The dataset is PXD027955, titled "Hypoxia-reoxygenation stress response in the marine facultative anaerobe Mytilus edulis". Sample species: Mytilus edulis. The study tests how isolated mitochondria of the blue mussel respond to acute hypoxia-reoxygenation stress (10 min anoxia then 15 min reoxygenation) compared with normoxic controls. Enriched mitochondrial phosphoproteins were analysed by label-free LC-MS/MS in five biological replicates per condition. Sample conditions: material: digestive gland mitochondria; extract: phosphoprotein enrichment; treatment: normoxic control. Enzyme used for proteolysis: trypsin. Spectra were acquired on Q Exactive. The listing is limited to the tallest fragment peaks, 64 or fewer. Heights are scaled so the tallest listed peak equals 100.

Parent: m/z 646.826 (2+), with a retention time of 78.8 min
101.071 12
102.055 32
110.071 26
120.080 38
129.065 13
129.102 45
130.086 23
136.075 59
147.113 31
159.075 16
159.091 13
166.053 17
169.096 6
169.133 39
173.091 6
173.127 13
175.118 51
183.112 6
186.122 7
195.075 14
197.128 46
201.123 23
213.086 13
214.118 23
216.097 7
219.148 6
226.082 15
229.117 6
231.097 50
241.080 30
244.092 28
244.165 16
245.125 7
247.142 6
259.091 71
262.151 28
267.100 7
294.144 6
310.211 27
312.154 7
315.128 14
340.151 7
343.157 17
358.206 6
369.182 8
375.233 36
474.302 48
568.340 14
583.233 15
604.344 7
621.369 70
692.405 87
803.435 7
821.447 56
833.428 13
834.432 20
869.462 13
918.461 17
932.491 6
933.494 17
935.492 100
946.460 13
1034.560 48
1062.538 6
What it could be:
* EEVNEAFVISR [near certain]
PTMs: none
Monoisotopic mass: 1291.6408 Da
Backbone bonds with an ion: 9 of 10
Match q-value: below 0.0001
Neutral mass: 1291.637 Da
Assigned peaks: {"a1": 102.055, "imm F": 120.080, "IS-28 internal": 173.127, "y1": 175.118, "IS-18 internal": 183.112, "VN-28 internal": 186.122, "IS internal": 201.123, "VN internal": 214.118, "NE-28 internal": 216.097, "FV-28 internal": 219.148, "NE-18 internal": 226.082, "EV internal": 229.117, "a2": 231.097, "b2-18": 241.080, "NE internal": 244.092, "y2-17": 245.125, "FV internal": 247.142, "b2": 259.091, "y2": 262.151, "NEA internal": 315.128, "b3-18": 340.151, "EVN internal": 343.157, "y3-17": 358.206, "y3": 375.233, "y4": 474.302, "b5-18": 583.233, "y5-17": 604.344, "y5": 621.369, "y6": 692.405, "y7-18": 803.435, "y7": 821.447, "y8-17": 918.461, "y8": 935.492, "y9": 1034.560}